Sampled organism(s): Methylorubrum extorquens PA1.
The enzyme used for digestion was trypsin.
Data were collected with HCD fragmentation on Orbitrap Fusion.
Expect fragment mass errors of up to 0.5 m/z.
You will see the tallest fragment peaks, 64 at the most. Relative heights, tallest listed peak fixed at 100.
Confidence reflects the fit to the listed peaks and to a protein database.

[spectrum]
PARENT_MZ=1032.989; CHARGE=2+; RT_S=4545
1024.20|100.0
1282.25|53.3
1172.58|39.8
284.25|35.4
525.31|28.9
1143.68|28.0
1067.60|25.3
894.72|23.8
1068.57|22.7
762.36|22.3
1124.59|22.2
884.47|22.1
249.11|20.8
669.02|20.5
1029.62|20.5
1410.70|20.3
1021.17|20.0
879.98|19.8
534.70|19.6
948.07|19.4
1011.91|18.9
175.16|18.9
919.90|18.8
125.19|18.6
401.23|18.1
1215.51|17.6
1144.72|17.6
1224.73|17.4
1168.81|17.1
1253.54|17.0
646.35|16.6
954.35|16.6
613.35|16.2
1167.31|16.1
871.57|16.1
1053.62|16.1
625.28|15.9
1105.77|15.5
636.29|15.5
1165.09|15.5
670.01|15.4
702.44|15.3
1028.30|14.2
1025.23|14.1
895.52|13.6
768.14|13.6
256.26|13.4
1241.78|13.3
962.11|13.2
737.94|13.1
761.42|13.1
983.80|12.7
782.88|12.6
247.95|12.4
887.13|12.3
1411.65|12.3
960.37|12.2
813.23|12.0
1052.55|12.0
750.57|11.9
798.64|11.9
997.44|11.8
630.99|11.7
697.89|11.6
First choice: QHFELGEATGLMDFEAAAK
Confidence in the match: strong
Calculated mass: 2063.9622 Da; Matched intensity: 21%; Backbone bonds with an ion: 5 of 18; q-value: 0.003; Residues the ladder does not order: Q1-E4, G6-E7, A8-T9, G10-D13, F14-K19
Peak annotations:
ion	m/z
y6	636.29
y10	1052.55
y12	1224.73
y14	1410.70
y15++	762.36
b2-NH3	249.11
b4-NH3	525.31
a8	884.47
parent-H2O++	1024.20